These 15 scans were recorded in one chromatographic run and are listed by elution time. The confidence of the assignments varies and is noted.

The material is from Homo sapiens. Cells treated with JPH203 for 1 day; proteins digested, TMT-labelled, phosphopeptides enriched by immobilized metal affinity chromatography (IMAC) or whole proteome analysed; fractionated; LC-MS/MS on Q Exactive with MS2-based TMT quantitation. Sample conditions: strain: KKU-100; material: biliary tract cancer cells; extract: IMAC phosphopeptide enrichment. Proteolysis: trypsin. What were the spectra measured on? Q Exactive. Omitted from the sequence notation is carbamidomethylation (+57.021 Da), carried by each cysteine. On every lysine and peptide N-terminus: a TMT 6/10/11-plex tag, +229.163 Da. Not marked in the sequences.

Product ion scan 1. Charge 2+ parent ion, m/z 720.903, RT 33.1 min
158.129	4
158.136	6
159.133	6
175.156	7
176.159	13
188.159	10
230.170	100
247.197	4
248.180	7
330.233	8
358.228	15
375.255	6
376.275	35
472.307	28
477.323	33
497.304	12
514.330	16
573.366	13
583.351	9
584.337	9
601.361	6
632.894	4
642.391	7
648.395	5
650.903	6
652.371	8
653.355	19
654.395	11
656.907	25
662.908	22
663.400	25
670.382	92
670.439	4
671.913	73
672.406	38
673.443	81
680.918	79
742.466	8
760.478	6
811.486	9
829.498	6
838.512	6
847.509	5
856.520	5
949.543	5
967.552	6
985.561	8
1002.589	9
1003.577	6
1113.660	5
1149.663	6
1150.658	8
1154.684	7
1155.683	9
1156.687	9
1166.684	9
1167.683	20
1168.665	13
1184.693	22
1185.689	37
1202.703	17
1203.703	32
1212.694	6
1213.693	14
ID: QRSS[+79.9663]PVTK
Est. probability: 95%
Peaks accounted for:
376.275  y1
477.323  y2
673.443  y4
358.228  b1
514.330  b2
601.361  b3
742.466  y5-H3PO4
829.498  y6-H3PO4
497.304  b2-NH3
583.351  b3-H2O
584.337  b3-NH3
670.382  b4-H3PO4
967.552  b7-H3PO4
330.233  a1
573.366  a3
671.913  precursor-H3PO4++
230.170  intact tag

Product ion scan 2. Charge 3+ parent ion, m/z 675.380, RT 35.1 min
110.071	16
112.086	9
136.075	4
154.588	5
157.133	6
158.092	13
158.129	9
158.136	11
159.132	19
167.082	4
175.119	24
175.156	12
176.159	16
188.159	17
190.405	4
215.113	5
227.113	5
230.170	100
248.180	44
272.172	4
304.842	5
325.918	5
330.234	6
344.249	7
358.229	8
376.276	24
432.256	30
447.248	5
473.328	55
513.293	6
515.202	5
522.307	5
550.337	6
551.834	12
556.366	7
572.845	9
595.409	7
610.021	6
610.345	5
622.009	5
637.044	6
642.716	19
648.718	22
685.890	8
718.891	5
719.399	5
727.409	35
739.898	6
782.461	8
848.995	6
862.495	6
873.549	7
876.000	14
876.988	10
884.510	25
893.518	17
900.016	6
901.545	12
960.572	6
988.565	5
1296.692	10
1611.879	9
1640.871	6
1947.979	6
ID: QKGESRPET[+79.9663]PK
Est. probability: 99%
Peaks accounted for:
376.276  y1
473.328  y2
358.229  b1
901.545  b4
572.845  b6++
685.890  b8++
556.366  y3-H3PO4
782.461  y5-H3PO4
727.409  b9-H3PO4++
330.234  a1
873.549  a4
642.716  precursor-H3PO4+++
112.086  imm(R-NH3)
230.170  intact tag

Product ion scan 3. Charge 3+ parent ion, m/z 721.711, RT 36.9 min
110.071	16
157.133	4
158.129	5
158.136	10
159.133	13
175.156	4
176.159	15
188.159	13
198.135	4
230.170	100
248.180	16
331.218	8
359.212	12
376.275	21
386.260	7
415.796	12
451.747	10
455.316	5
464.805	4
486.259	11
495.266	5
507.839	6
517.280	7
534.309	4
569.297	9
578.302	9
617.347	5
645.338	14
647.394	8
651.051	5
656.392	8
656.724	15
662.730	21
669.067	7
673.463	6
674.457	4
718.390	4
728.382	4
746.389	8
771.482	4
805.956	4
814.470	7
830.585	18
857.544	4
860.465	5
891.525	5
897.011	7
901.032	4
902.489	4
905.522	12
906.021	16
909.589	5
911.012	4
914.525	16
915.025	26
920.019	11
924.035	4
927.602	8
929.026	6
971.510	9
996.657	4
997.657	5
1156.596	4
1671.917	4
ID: ETGQTRS[+79.9663]PS[+79.9663]PKK
Est. probability: 99%
Peaks accounted for:
376.275  y1
830.585  y3
415.796  y3++
359.212  b1
517.280  b3
645.338  b4
746.389  b5
902.489  b6
451.747  b6++
996.657  y5-H3PO4
728.382  b5-H2O
971.510  b7-H3PO4
486.259  b7-H3PO4++
331.218  a1
617.347  a4
718.390  a5
230.170  intact tag

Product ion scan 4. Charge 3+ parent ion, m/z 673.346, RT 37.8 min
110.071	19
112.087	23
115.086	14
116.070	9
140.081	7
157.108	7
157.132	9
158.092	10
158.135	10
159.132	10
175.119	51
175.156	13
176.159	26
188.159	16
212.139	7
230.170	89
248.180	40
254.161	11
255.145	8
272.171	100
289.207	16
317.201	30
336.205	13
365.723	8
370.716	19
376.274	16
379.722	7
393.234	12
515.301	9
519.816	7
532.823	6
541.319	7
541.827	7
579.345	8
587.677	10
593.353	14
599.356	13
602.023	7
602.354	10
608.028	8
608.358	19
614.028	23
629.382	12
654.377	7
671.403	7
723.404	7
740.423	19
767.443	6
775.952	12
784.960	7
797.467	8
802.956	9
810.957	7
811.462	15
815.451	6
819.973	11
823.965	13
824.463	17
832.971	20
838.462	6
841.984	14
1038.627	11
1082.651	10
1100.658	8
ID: SPTRS[+79.9663]PSVKTS[+79.9663]PR
Est. probability: 85%
Other candidates: SPTRS[+79.9663]PS[+79.9663]VKTSPR (10%)
Peaks accounted for, taking the likeliest candidate:
175.119  y1
272.171  y2
317.201  b1
515.301  b3
671.403  b4
336.205  b4++
157.108  y1-H2O
158.092  y1-NH3
254.161  y2-H2O
255.145  y2-NH3
1082.651  y8-H3PO4
541.827  y8-H3PO4++
654.377  b4-NH3
740.423  b5-H3PO4
370.716  b5-H3PO4++
289.207  a1
112.087  imm(R-NH3)
230.170  intact tag

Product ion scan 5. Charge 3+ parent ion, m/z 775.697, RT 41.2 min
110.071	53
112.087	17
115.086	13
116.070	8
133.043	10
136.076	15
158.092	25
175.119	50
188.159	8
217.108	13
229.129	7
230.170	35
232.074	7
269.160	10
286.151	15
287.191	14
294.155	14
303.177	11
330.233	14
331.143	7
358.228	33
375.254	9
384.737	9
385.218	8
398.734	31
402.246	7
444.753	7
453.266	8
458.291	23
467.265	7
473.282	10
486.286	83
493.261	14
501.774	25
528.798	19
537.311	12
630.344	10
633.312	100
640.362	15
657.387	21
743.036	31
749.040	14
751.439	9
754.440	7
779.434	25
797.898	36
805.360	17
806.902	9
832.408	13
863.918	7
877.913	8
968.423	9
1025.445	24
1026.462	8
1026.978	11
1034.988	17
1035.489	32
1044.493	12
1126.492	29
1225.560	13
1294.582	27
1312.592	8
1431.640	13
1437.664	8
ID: GAQPGRHS[+79.9663]VTGYGDCAVGAR
Est. probability: 99%
Peaks accounted for:
175.119  y1
303.177  y3
402.246  y4
473.282  y5
633.312  y6
805.360  y8
968.423  y9
1025.445  y10
1126.492  y11
1225.560  y12
287.191  b1
358.228  b2
486.286  b3
640.362  b5
398.734  b6++
467.265  b7++
158.092  y1-NH3
229.129  y2-NH3
286.151  y3-NH3
385.218  y4-NH3
1294.582  y13-H3PO4
1431.640  y14-H3PO4
779.434  b6-NH3
501.774  b8-H3PO4++
630.344  b11-H3PO4++
797.898  b14-H3PO4++
877.913  b15-H3PO4++
330.233  a2
458.291  a3
743.036  precursor-H3PO4+++
232.074  int. CA
331.143  int. CAV
110.071  imm(H)
112.087  imm(R-NH3)
133.043  imm(C(cam))
136.076  imm(Y)
230.170  intact tag

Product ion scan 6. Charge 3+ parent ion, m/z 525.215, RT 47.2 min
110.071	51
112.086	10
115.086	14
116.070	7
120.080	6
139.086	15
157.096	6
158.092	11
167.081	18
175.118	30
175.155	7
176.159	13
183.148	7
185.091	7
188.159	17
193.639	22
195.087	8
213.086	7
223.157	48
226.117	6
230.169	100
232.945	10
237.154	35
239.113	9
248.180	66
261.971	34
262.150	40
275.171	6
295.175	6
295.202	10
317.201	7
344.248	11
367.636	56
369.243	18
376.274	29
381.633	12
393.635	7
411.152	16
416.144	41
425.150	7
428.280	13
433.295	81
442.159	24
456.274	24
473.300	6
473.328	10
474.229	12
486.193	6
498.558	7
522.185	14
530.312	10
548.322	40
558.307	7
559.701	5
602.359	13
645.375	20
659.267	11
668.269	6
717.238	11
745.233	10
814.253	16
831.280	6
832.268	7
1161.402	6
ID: SSGIS[+79.9663]PCFS[+79.9663]SR
Est. probability: 65%
Other candidates: SS[+79.9663]GIS[+79.9663]PCFSSR (15%); something unlisted (20%)
Peaks accounted for, taking the likeliest candidate:
175.118  y1
262.150  y2
317.201  b1
158.092  y1-NH3
112.086  imm(R-NH3)
120.080  imm(F)
230.169  intact tag

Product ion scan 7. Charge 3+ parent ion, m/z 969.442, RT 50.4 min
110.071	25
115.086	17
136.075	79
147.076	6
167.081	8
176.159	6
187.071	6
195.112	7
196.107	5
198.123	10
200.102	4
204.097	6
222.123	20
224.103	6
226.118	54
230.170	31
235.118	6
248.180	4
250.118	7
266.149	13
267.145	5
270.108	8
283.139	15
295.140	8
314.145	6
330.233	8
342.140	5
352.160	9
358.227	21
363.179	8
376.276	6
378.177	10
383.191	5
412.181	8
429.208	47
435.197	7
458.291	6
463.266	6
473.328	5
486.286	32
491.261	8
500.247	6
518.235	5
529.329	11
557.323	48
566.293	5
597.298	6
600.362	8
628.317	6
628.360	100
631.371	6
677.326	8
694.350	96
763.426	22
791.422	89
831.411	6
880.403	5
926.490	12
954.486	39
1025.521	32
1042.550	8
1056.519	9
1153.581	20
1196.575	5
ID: QQAAYYAQTS[+79.9663]PQGM[+15.9949]PQHPPAPQGQ
Est. probability: 85%
Other candidates: QQAAYYAQT[+79.9663]SPQGM[+15.9949]PQHPPAPQGQ (15%)
Peaks accounted for, taking the likeliest candidate:
147.076  y1
204.097  y2
429.208  y4
500.247  y5
597.298  y6
694.350  y7
831.411  y8
1056.519  y10
358.227  b1
486.286  b2
557.323  b3
628.360  b4
791.422  b5
954.486  b6
1025.521  b7
1153.581  b8
187.071  y2-NH3
314.145  y3-H2O
412.181  y4-NH3
677.326  y7-NH3
1196.575  y12-CH4SO
330.233  a1
458.291  a2
529.329  a3
600.362  a4
763.426  a5
926.490  a6
195.112  int. PP
198.123  int. PQ-CO
200.102  int. QA
226.118  int. PQ
235.118  int. HP
266.149  int. PPA
283.139  int. PQG
363.179  int. PQH
491.261  int. PPAPQ
628.317  int. PQHPPA
110.071  imm(H)
136.075  imm(Y)
230.170  intact tag

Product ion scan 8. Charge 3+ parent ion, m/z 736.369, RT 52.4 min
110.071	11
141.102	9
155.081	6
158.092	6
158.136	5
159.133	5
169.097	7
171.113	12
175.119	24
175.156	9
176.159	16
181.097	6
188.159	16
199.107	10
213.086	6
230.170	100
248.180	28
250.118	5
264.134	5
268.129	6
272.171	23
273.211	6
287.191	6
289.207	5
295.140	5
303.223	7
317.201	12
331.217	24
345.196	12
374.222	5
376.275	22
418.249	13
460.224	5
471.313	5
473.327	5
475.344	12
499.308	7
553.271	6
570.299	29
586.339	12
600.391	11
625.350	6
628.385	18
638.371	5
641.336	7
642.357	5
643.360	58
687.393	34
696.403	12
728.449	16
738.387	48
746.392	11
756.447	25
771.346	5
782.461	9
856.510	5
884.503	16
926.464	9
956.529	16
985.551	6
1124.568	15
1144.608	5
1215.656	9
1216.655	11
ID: TPASGLQTPTSTPAPGS[+79.9663]ATR
Est. probability: 60%
Other candidates: TPASGLQTPTSTPAPGSAT[+79.9663]R (35%)
Peaks accounted for, taking the likeliest candidate:
175.119  y1
331.217  b1
499.308  b3
586.339  b4
643.360  b5
756.447  b6
884.503  b7
985.551  b8
158.092  y1-NH3
570.299  y6-H3PO4
641.336  y7-H3PO4
738.387  y8-H3PO4
926.464  y10-H3PO4
1124.568  y12-H3PO4
625.350  b5-H2O
303.223  a1
471.313  a3
728.449  a6
856.510  a7
230.170  intact tag

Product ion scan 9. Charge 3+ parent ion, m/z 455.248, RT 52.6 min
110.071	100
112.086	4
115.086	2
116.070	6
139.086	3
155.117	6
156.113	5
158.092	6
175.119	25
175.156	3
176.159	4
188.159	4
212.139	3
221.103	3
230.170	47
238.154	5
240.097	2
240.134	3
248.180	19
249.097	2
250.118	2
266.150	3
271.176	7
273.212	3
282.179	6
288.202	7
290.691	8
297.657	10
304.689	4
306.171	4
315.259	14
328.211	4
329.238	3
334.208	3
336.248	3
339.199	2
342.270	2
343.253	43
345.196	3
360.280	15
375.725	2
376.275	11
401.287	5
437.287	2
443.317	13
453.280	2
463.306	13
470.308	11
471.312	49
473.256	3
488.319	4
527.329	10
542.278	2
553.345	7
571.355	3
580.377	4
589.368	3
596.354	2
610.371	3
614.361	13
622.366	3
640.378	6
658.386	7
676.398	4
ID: LQHS[+79.9663]TSILR
Est. probability: 95%
Peaks accounted for:
175.119  y1
288.202  y2
401.287  y3
488.319  y4
589.368  y5
343.253  b1
471.312  b2
304.689  b3++
158.092  y1-NH3
271.176  y2-NH3
470.308  y4-H2O
571.355  y5-H2O
658.386  y6-H3PO4
339.199  b4-H3PO4++
315.259  a1
443.317  a2
580.377  a3
110.071  imm(H)
112.086  imm(R-NH3)
230.170  intact tag

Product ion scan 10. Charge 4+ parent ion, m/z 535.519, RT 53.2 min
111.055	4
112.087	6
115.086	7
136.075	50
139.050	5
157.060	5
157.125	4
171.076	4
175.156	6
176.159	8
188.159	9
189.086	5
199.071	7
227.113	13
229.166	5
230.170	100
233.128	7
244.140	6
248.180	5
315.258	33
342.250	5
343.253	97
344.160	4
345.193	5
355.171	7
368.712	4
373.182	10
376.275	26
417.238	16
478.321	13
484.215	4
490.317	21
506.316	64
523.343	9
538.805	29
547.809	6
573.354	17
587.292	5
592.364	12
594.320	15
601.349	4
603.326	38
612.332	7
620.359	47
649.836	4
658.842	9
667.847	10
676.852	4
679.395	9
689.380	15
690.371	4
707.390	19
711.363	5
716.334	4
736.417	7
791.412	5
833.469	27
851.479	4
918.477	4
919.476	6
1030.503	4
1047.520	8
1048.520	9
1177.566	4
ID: LYNSEESRPYT[+79.9663]NK
Est. probability: 98%
Peaks accounted for:
376.275  y1
490.317  y2
343.253  b1
506.316  b2
620.359  b3
707.390  b4
573.354  y3-H3PO4
736.417  y4-H3PO4
368.712  y4-H3PO4++
833.469  y5-H3PO4
417.238  y5-H3PO4++
538.805  y7-H3PO4++
667.847  y9-H3PO4++
711.363  y10-H3PO4++
603.326  b3-NH3
689.380  b4-H2O
315.258  a1
478.321  a2
592.364  a3
679.395  a4
244.140  int. SR
355.171  int. ESR-H2O
373.182  int. ESR
112.087  imm(R-NH3)
136.075  imm(Y)
230.170  intact tag

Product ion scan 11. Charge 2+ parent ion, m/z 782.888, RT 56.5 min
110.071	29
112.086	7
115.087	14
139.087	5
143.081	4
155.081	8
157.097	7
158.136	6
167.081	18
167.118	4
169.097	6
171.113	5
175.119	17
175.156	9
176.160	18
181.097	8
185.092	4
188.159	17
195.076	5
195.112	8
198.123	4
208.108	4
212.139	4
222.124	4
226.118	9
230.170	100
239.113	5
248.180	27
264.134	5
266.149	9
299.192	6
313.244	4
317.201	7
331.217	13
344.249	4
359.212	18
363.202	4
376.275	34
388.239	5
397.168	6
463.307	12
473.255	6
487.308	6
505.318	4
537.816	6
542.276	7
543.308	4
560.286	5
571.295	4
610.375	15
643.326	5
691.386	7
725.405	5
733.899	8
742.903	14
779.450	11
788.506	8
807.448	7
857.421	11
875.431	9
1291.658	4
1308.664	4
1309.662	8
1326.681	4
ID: ENST[+79.9663]VDFSK
Est. probability: 85%
Other candidates: ENS[+79.9663]TVDFSK (10%)
Peaks accounted for, taking the likeliest candidate:
376.275  y1
463.307  y2
610.375  y3
725.405  y4
363.202  y4++
359.212  b1
473.255  b2
560.286  b3
807.448  y5-NH3
542.276  b3-H2O
643.326  b4-H3PO4
857.421  b6-H3PO4
331.217  a1
733.899  precursor-H3PO4++
230.170  intact tag

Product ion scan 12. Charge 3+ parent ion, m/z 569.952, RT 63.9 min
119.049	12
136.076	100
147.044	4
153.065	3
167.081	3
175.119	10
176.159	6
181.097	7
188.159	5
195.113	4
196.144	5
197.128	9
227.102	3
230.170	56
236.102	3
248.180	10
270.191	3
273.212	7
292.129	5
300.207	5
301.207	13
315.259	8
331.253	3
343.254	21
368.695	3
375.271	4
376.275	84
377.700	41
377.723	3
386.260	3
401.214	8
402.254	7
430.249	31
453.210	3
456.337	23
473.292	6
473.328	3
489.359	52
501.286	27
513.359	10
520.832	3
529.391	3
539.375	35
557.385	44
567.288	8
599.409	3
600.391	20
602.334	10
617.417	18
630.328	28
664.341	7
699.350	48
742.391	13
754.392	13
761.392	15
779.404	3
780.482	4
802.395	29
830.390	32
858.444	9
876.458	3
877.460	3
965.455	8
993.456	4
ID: AEAES[+79.9663]MYQIK
Est. probability: 99%
Peaks accounted for:
376.275  y1
489.359  y2
617.417  y3
780.482  y4
301.207  b1
430.249  b2
501.286  b3
630.328  b4
599.409  y3-H2O
600.391  y3-NH3
699.350  b5-H3PO4
830.390  b6-H3PO4
993.456  b7-H3PO4
273.212  a1
402.254  a2
473.292  a3
602.334  a4
292.129  int. YQ
136.076  imm(Y)
230.170  intact tag

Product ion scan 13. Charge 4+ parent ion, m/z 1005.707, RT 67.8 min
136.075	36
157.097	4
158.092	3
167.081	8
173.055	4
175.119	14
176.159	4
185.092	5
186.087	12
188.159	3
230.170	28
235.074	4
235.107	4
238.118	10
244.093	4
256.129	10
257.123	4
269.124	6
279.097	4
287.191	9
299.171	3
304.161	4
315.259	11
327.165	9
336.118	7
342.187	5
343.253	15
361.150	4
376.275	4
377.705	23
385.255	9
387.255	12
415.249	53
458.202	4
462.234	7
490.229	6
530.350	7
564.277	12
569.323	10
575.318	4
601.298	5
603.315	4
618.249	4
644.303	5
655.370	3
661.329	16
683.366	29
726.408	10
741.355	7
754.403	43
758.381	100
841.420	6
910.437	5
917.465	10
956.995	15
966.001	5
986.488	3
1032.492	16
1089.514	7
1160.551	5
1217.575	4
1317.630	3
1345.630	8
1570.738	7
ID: GQPGNAYDGAGQPSAAYLSM[+15.9949]SQGAVANANST[+79.9663]PPPYER
Est. probability: 80%
Other candidates: GQPGNAYDGAGQPSAAYLSM[+15.9949]SQGAVANANS[+79.9663]TPPPYER (5%); something unlisted (15%)
Peaks accounted for, taking the likeliest candidate:
175.119  y1
304.161  y2
564.277  y4
661.329  y5
758.381  y6
287.191  b1
415.249  b2
569.323  b4
683.366  b5
754.403  b6
917.465  b7
1032.492  b8
1089.514  b9
1160.551  b10
1217.575  b11
1345.630  b12
158.092  y1-NH3
644.303  y5-NH3
741.355  y6-NH3
841.420  y7-H3PO4
387.255  a2
655.370  a5
726.408  a6
1317.630  a12
157.097  int. PS-CO
167.081  int. PS-H2O
173.055  int. DG
185.092  int. PS
186.087  int. NA
235.074  int. SM[+15.9949]
235.107  int. AY
238.118  int. PSA-H2O
244.093  int. DGA
256.129  int. PSA
257.123  int. AGQ
269.124  int. PGN
279.097  int. YD
299.171  int. GAVA
327.165  int. PSAA
336.118  int. YDG
490.229  int. PSAAY
603.315  int. PSAAYL
618.249  int. PGNAYD
136.075  imm(Y)
230.170  intact tag

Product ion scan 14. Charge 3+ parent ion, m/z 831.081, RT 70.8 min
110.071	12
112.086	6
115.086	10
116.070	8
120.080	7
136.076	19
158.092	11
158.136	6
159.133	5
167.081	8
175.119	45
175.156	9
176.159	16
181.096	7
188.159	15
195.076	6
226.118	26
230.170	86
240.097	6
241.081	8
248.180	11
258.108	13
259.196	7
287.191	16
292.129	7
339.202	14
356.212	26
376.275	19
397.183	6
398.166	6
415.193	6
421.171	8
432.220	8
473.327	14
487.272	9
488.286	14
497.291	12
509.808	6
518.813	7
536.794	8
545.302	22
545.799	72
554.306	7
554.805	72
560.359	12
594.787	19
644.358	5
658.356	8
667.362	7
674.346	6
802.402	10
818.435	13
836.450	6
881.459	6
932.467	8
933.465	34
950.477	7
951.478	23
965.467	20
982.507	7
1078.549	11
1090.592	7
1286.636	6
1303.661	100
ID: GS[+79.9663]FKDDPQLYQEIQER
Est. probability: 99%
Peaks accounted for:
175.119  y1
432.220  y3
545.302  y4
674.346  y5
802.402  y6
965.467  y7
1078.549  y8
1303.661  y10
287.191  b1
594.787  b6++
158.092  y1-NH3
415.193  y3-NH3
1286.636  y10-NH3
356.212  b2-H3PO4
488.286  b5-H3PO4++
1090.592  b6-H3PO4
545.799  b6-H3PO4++
658.356  b8-H3PO4++
259.196  a1
226.118  int. PQ
240.097  int. QE-H2O
258.108  int. QE
292.129  int. YQ
339.202  int. PQL
421.171  int. YQE
112.086  imm(R-NH3)
120.080  imm(F)
136.076  imm(Y)
230.170  intact tag

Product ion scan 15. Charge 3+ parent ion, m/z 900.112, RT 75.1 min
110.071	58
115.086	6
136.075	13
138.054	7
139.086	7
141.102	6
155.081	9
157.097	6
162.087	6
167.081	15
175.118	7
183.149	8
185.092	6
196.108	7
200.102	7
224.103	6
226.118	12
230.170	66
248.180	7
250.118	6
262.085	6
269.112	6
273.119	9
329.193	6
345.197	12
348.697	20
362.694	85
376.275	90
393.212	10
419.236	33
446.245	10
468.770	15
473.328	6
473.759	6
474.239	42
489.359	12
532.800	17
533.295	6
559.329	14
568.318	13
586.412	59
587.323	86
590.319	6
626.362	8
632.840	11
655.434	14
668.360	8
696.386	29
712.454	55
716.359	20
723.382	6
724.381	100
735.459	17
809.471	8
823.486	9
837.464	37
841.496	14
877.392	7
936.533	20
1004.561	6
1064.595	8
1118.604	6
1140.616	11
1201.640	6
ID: LTIS[+79.9663]EET[+79.9663]LANNTWSLM[+15.9949]LK
Est. probability: 20%
Other candidates: LTIS[+79.9663]EETLANNTWS[+79.9663]LM[+15.9949]LK (10%); LT[+79.9663]ISEET[+79.9663]LANNTWSLM[+15.9949]LK (5%); something unlisted (65%)
Peaks accounted for, taking the likeliest candidate:
376.275  y1
489.359  y2
724.381  b4
1004.561  y6-H2O
696.386  a4
230.170  intact tag